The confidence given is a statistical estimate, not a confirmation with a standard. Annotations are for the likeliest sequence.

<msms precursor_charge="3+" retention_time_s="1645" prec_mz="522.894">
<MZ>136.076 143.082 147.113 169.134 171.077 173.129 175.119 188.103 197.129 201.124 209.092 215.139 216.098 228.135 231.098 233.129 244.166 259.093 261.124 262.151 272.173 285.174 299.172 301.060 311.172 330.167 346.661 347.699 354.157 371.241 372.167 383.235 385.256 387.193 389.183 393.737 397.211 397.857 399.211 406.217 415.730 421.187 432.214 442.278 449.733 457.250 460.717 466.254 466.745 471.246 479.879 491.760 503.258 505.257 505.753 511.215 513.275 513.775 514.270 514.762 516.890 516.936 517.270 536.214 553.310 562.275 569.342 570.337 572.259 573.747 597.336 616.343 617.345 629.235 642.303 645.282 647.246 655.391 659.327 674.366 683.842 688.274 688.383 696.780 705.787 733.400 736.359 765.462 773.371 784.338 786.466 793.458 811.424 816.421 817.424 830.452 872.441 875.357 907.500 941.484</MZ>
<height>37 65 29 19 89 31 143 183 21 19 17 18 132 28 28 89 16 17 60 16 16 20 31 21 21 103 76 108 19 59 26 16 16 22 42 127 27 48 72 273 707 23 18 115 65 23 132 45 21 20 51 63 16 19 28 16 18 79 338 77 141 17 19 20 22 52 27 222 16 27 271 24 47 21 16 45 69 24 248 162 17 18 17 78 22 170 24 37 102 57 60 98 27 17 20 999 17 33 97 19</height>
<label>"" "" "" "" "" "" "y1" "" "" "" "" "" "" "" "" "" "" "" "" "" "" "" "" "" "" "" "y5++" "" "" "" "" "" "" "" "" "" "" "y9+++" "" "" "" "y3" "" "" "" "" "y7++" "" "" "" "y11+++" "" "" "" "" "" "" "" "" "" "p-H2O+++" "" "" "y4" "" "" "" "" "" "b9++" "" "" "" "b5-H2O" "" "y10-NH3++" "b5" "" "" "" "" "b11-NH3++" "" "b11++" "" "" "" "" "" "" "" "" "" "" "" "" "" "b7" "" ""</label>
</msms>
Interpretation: EMDRDLDRDMDR
Reliability: 90%
Mods: none; Chemical formula: C59H99N21O25S2; Matched intensity: 12%; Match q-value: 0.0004; Stretches of unproven order: M2-D3, R4-D5, L6-D7, M10-D11
Another precursor seems to contribute: TERPLPVNPYHSR (3+, m/z 522.61): 231.098 (b2), 262.151 (y2), 399.211 (y3), 562.275 (y4), 597.336 (b5), 659.327 (y5), 773.371 (y6), 793.458 (b7), 872.441 (y7), 907.500 (b8)

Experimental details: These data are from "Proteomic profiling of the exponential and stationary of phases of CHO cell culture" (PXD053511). Species sampled: Cricetulus griseus. Cells treated briefly with cycloheximide, pelleted, RIPA lysis with sonication, semi-automated SP3 tryptic digestion; nano-LC C18 (50 cm PepMap) 140 min gradient, Orbitrap Eclipse positive-mode DDA with HCD, Orbitrap MS2. Conditions of this sample: strain: CHO-K1GS (non-antibody producing); material: cell pellet; medium: CD FortiCHO with 4 mM L-glutamine; treatment: cycloheximide before harvest; dose: 100 µg/ml for 5 min; time: 96 h (exponential phase). Peptides were produced with trypsin as the protease. Recorded with HCD fragmentation (instrument: Orbitrap Eclipse).